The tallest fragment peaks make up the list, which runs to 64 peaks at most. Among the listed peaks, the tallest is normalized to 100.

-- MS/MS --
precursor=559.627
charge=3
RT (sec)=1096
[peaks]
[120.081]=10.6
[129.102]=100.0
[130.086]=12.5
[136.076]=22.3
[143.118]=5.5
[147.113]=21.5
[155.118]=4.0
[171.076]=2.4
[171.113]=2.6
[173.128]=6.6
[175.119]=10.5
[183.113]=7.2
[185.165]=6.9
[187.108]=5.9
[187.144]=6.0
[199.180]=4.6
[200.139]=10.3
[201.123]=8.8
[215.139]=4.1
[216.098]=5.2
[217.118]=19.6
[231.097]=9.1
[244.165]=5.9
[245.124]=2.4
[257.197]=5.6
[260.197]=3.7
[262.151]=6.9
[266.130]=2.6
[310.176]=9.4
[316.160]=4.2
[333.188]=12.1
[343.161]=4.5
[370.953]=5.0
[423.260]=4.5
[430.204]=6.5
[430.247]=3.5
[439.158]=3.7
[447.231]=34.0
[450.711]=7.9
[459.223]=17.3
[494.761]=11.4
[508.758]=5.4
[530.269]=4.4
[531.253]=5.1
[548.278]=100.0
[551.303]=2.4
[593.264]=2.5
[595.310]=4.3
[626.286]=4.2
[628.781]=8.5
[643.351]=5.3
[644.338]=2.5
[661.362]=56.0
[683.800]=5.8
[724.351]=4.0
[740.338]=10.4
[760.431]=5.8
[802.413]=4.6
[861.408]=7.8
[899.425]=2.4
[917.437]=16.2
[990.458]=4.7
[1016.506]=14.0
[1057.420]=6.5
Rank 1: KKMGLEDDVLTNASR (0.99)
Modified residues: none
Calculated mass: 1675.8563 Da
Bond coverage: 9 of 14
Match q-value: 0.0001
From protein: CheW-like protein (cheW_2, C7GBT3)
Location: 70-84
Peaks accounted for: y1+ = 175.12, y2+ = 262.15, y3+ = 333.19, y4+ = 447.23, y5+ = 548.28, y6+ = 661.36, y7+ = 760.43, b2+ = 257.20, b2++ = 129.10, b7+ = 802.41, b8+ = 917.44, b8++ = 459.22, b9+ = 1016.51, b9++ = 508.76, y2-NH3+ = 245.12, y3-NH3+ = 316.16, y4-NH3+ = 430.20, y5-H2O+ = 530.27, y5-NH3+ = 531.25, y5-NH3++ = 266.13, y6-H2O+ = 643.35, y6-NH3+ = 644.34, b8-H2O+ = 899.43, b8-NH3++ = 450.71, internal GL-CO = 143.12, internal GL = 171.11, internal LT-CO = 187.14, internal LT = 215.14, internal TN = 216.10, internal KMGL = 430.25

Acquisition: The sample under study is from Roseburia intestinalis L1-82. Sample details: strain: L1-82; genome: PRJNA30005; medium: YCFA with 0.5% glucose; time: mid-exponential phase. Cleaved with trypsin. Instrument: Q Exactive (fragmentation by HCD).